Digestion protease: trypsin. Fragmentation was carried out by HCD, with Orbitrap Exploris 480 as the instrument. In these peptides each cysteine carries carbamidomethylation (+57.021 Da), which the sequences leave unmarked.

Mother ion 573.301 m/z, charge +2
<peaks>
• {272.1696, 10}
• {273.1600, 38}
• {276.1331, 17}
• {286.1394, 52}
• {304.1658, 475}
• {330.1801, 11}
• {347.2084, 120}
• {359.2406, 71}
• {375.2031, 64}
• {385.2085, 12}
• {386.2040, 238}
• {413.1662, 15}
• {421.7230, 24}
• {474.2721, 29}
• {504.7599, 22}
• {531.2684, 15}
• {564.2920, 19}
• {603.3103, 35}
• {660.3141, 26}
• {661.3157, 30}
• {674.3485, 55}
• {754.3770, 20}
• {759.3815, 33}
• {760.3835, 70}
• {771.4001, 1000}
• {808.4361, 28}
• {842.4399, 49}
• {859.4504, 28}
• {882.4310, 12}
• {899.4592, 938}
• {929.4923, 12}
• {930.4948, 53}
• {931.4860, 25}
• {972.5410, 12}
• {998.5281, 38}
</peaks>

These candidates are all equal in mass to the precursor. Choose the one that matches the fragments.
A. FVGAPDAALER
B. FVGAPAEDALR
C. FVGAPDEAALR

The answer is B. b and y ions with a match: 9 for A, 12 for B and 10 for C.

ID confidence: near certain, 99%
Explained peaks: 304.1658 [b3]; 347.2084 [a4]; 359.2406 [y3]; 375.2031 [b4]; 386.2040 [y7++]; 413.1662 [int. PAED]; 421.7230 [y8++]; 474.2721 [y4]; 564.2920 [precursor-H2O++]; 603.3103 [y5]; 674.3485 [y6]; 754.3770 [y7-NH3]; 771.4001 [y7]; 842.4399 [y8]; 882.4310 [y9-NH3]; 899.4592 [y9]; 998.5281 [y10]
Likely co-fragmented peptide: DVAVVEQMPR, charge 2, m/z 572.30; its peaks: 272.1696 [y2]; 286.1394 [b3]; 385.2085 [b4]; 531.2684 [y4]; 660.3141 [y5]; 759.3815 [y6]; 929.4923 [y8]